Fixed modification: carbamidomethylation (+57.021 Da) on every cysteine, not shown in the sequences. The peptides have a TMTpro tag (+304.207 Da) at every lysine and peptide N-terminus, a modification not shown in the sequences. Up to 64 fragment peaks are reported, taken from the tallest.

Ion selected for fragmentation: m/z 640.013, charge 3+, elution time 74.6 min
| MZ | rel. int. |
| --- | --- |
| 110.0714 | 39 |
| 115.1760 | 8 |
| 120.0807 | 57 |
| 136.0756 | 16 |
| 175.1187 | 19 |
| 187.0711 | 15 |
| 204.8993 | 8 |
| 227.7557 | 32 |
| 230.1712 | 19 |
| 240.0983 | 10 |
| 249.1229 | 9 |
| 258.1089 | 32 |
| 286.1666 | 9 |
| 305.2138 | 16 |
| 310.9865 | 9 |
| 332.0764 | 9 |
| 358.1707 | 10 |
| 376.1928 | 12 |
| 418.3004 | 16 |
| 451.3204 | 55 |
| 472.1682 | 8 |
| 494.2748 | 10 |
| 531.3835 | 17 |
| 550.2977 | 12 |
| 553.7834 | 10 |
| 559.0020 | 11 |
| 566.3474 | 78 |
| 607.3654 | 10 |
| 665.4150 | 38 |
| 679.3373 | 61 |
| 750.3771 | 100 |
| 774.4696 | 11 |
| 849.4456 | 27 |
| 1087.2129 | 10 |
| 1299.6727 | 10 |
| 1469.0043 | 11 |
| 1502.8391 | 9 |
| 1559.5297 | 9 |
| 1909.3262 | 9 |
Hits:
#1 GMGEAVQEFVDK (confidence 0.99)
Calculated monoisotopic mass: 1917.0163 Da
Backbone bonds with an ion: 7 of 11
Protein's organism: Homo sapiens
Neutral mass: 1917.017 Da
Ions assigned: 120.0807 -> immonium F, 187.0711 -> internal-GE, 240.0983 -> internal-QE-H2O, 258.1089 -> internal-QE, 305.2138 -> tag ion, 451.3204 -> y1+, 550.2977 -> b3+, 566.3474 -> y2+, 665.4150 -> y3+, 679.3373 -> b4+, 750.3771 -> b5+, 849.4456 -> b6+

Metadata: Sampled organism(s): Homo sapiens. Conditions of this sample: material: cells. Digestion: trypsin. Fragmentation mode: HCD.